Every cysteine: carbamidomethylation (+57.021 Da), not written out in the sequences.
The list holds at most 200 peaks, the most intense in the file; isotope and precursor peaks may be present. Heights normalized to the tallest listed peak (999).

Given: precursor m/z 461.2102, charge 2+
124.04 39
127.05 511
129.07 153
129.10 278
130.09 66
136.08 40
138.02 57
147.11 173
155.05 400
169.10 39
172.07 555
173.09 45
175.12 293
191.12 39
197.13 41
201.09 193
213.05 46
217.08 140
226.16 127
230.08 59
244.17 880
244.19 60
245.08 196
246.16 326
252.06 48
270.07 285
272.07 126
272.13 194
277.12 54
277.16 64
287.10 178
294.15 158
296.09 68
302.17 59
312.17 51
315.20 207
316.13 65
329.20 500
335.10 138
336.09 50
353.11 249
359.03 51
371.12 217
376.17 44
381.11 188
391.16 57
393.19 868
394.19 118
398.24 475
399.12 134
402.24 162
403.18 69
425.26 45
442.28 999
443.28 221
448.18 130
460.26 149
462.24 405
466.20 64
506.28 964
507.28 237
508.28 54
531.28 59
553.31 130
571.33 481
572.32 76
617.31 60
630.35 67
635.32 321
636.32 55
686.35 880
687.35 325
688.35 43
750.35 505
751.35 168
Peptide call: GNDEIM(+15.99)AR
Posterior probability: 99%
Modifications: oxidation on M6
Theoretical neutral mass: 920.4022 Da
Precursor error: +4.0 ppm
Intensity explained: 56%
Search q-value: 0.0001
Neutral mass: 920.406 Da
Residues whose order the peaks leave open: G1-N2
Labelled peaks:
y4-64 442.28
y4 506.28
y6-64 686.35
y3 393.19
b2 172.07
y6 750.35
y3-64 329.20
y5-64 571.33
b2-17 155.05
y2 246.16
y6-64 M+1 687.35
y5 635.32
y1 175.12
b3-17 270.07
y4 M+1 507.28
y4-64 M+1 443.28
b3 287.10
y6 M+1 751.35
b4-17 399.12
y3 M+1 394.19
y5-64 M+1 572.32
y5-18 617.31
y5 M+1 636.32
y3-17 376.17
y6-64 M+2 688.35

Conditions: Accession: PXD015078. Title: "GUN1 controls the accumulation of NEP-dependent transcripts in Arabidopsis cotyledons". Source organism: Arabidopsis thaliana. For digestion, trypsin was used. Tandem mass spectra were obtained on Q Exactive.